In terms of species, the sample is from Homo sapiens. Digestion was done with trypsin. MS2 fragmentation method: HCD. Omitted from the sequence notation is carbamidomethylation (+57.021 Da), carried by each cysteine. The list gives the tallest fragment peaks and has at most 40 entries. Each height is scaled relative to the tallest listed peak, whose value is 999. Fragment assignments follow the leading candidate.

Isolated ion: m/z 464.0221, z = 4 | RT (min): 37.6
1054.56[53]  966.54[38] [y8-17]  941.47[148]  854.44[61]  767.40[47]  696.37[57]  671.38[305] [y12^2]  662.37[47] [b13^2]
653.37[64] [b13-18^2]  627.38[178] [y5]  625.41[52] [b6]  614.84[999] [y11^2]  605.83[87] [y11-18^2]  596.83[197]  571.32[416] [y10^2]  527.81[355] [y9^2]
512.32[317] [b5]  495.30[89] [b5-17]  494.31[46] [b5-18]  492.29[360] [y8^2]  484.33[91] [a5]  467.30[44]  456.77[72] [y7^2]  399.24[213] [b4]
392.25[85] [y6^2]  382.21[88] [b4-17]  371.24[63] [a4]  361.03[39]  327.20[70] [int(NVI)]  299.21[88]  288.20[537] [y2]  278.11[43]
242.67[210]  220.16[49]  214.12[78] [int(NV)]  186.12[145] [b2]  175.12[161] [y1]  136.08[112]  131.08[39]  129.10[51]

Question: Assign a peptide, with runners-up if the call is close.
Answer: GKNVIISSAAERPLEIR
Match confidence: very high, 99%

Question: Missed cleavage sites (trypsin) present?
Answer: 1, C-terminal to K2.

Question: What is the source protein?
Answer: Ribonuclease P protein subunit p30 (RPP30, P78346), residues 182 to 198.